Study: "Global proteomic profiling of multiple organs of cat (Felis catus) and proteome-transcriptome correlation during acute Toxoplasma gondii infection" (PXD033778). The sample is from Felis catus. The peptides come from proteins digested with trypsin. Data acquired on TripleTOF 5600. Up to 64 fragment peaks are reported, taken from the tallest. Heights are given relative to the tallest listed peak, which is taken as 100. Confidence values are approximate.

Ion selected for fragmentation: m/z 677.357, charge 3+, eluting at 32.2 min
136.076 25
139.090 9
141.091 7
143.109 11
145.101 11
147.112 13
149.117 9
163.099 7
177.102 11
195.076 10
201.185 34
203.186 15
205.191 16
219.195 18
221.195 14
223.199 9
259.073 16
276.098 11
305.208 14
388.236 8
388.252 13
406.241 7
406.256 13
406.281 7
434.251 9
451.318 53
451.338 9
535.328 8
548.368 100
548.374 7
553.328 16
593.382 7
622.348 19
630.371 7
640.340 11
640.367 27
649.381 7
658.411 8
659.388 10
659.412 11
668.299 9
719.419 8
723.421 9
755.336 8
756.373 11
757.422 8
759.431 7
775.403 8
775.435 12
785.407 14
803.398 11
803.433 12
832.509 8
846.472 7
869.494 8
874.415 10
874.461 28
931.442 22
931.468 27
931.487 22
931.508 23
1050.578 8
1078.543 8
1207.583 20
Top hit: [iTRAQ8plex]-TFSYAGFEM[Oxidation]QPK[iTRAQ8plex] (90%)
Mods: an iTRAQ 8-plex tag on the N-terminus, oxidation on M9 and an iTRAQ 8-plex tag on K12 | Molecular formula: C79[13C]14H140N20[15N]2O26S | Calculated monoisotopic mass: 2029.0440 Da | Matched intensity: 42% | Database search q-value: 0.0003 | Organism: Felis catus | Observed mass: 2029.049 Da | Residues whose order the peaks leave open: M9-Q10
Annotation: 451.32 [y1]; 548.37 [y2]; 406.26 [b1]; 553.33 [b2]; 640.37 [b3]; 803.43 [b4]; 874.46 [b5]; 931.49 [b6]; 1078.54 [b7]; 1207.58 [b8]; 659.41 [y3-NH3]; 535.33 [b2-H2O]; 622.35 [b3-H2O]; 785.41 [b4-H2O]; 276.10 [M[Oxidation]Q internal]; 136.08 [immonium Y]